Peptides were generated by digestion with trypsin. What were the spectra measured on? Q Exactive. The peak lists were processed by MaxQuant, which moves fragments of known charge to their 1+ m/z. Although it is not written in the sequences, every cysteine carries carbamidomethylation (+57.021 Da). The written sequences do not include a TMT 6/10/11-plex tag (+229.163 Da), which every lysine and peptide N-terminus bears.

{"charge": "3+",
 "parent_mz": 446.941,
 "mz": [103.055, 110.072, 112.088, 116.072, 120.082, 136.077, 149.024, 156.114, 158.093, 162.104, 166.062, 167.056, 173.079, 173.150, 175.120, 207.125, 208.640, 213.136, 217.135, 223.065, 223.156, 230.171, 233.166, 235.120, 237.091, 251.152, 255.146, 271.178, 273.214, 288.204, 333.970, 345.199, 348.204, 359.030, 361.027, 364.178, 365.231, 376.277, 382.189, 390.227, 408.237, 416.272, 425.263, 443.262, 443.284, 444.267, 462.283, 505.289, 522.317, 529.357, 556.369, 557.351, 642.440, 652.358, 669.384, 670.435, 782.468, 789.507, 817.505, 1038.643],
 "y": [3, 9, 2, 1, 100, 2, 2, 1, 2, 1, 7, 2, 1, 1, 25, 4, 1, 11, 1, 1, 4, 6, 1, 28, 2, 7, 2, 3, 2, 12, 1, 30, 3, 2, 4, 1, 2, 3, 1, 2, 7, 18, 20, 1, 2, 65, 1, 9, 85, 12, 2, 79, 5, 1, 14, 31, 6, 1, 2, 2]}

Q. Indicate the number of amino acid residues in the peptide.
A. 9 amino acid residues.

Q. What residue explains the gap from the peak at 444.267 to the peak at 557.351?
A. The residue mass of leucine or isoleucine (L/I) is 113.084, which matches the gap of 113.084.

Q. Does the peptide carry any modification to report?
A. The answer is no.

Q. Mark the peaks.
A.
imm(H): 110.072
imm(R-NH3): 112.088
imm(F): 120.082
y1-NH3: 158.093
y1: 175.120
int PH-CO: 207.125
y3²⁺: 213.136
int HL-CO: 223.156
intact tag: 230.171
int PH: 235.120
int HL: 251.152
y2-NH3: 271.178
y2: 288.204
b1: 345.199
int PHL: 348.204
int FPH: 382.189
y3-NH3: 408.237
a2: 416.272
y3: 425.263
b2: 444.267
y4-NH3: 505.289
y4: 522.317
a3: 529.357
b3: 557.351
a4: 642.440
y5-NH3: 652.358
y5: 669.384
b4: 670.435
y6: 782.468
a5: 789.507
b5: 817.505

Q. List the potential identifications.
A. DVILFPHLR
Chance of being right: 0.99

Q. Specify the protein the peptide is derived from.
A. Lysine--tRNA ligase (lysS, Q0KCG3), residues 503 to 511.

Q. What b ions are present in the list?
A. b1, b2, b3, b4 and b5.

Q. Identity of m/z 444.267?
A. Peak m/z 444.267 -> b2: the first 2 residues (DV), charge 1+.

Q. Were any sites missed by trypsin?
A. None.